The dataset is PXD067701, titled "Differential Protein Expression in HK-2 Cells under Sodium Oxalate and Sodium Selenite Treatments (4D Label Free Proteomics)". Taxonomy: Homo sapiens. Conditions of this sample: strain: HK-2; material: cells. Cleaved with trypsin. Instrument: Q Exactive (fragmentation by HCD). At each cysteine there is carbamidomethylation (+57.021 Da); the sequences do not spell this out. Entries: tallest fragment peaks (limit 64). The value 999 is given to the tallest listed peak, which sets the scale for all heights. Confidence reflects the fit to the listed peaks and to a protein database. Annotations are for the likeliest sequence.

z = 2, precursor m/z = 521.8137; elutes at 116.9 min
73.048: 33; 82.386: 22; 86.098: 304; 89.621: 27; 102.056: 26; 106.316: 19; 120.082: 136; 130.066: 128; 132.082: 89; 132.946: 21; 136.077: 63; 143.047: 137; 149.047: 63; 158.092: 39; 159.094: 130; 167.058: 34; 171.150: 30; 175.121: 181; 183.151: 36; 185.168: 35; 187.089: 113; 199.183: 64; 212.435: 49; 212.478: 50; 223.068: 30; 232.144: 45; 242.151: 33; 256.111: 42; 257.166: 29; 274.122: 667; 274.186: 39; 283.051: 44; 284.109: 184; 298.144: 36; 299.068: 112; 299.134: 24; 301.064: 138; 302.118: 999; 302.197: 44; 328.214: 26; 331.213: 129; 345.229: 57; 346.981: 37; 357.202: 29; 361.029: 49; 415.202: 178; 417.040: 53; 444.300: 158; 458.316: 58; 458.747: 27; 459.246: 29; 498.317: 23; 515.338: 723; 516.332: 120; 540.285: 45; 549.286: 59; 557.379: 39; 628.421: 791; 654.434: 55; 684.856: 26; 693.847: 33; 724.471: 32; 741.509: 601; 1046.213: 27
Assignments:
* 175.121 = y(1) +R
* 345.229 = y(3) +AV
* 458.316 = y(4) +L
* 515.338 = y(5) +G
* 628.421 = y(6) +L
* 741.509 = y(7) +L
* 302.118 = b(2) +DW
* 415.202 = b(3) +L
* 257.166 = y(2)-NH3
* 284.109 = b(2)-H2O
* 274.122 = a(2)
* 242.151 = int. GLA
* 86.098 = Imm-L/I
* 159.094 = Imm-W
Best match: DWLLGLAVR, probability 99%
Modifications: none
Calculated mass: 1041.5971 Da
Error: +15.1 ppm
Explained intensity: 64%
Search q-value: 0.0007
Source protein: RNA transcription, translation and transport factor protein (RTRAF, Q9Y224)
Taxon: Homo sapiens
Neutral mass: 1041.613 Da
Peptide ends: one end was not made by the enzyme
Order not shown by the fragments: D1-W2, A7-V8